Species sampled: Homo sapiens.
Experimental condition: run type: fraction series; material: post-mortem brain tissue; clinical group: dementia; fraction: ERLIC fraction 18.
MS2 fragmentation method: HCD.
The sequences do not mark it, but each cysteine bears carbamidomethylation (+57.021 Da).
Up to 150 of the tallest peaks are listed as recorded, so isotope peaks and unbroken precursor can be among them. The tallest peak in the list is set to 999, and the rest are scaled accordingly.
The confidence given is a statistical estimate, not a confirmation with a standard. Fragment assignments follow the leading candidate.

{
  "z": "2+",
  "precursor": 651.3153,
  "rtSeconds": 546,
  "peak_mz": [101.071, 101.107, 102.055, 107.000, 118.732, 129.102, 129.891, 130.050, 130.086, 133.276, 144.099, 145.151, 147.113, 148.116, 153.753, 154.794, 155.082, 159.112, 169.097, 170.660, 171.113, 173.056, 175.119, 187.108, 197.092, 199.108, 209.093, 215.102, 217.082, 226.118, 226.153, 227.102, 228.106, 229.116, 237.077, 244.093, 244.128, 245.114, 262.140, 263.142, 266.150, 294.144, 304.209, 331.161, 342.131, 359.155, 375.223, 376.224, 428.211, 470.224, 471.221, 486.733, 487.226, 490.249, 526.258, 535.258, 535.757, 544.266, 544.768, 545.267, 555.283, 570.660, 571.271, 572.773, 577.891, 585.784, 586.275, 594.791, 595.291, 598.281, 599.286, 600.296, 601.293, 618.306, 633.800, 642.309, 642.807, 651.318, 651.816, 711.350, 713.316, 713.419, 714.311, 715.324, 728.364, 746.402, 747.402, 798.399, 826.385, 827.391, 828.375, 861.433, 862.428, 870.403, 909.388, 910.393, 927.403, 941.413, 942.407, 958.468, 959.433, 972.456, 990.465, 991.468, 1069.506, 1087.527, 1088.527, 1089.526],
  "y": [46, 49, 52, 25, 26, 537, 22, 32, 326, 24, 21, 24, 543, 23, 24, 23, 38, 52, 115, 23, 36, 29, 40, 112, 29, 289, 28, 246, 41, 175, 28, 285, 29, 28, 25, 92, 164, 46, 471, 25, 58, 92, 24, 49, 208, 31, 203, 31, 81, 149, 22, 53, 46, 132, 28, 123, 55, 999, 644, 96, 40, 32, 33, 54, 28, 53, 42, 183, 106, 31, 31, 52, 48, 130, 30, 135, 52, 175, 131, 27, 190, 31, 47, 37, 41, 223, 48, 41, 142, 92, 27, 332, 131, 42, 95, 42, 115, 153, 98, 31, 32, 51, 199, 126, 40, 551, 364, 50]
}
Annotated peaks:
y1+ +K 147.113
y2+ +D 262.140
y3+ +I 375.223
y4+ +D 490.249
y5+ +Q 618.306
y6+ +K 746.402
y7+ +D 861.433
y8+ +E 990.465
y9+ +P 1087.527
y9++ 544.266
y10++ +T 594.791
b2+ +(+42.01)-AT 215.102
b8+ 927.403
y1-H2O+ 129.102
y1-NH3+ 130.086
y2-H2O+ 244.128
y2-NH3+ 245.114
y5-H2O+ 600.296
y8-H2O+ 972.456
y8-H2O++ 486.733
y8-NH3++ 487.226
y9-H2O+ 1069.506
y9-H2O++ 535.258
y10-H2O++ 585.784
y10-NH3++ 586.275
b2-H2O+ 197.092
b3-H2O+ 294.144
b8-H2O+ 909.388
a2+ 187.108
prec-H2O++ 642.309
prec++ 651.318
int TP-CO 171.113
int TP 199.108
int PE-H2O 209.093
int PE 227.102
int DI 229.116
int QD 244.093
int PED 342.131
int PEDK 470.224
int PEDKQ 598.281
imm(Q) 101.071
imm(K) 101.107
imm(E) 102.055
y1+ iso1 148.116
int PE iso1 228.106
y2+ iso1 263.142
y3+ iso1 376.224
y9-H2O++ iso1 535.757
y9++ iso1 544.768
y9++ iso2 545.267
y10++ iso1 595.291
prec-H2O++ iso1 642.807
prec++ iso1 651.816
y6+ iso1 747.402
b8-H2O+ iso1 910.393
y8+ iso1 991.468
y9+ iso1 1088.527
y9+ iso2 1089.526
Best hit: (+42.01)-ATPEDKQDIDK
Assignment confidence: confident, 99%
Molecular formula: C54H88N14O23 | Mass error: +1.1 ppm | Share of listed intensity explained: 79% | Protein's organism: Homo sapiens | Residues the ladder does not order: none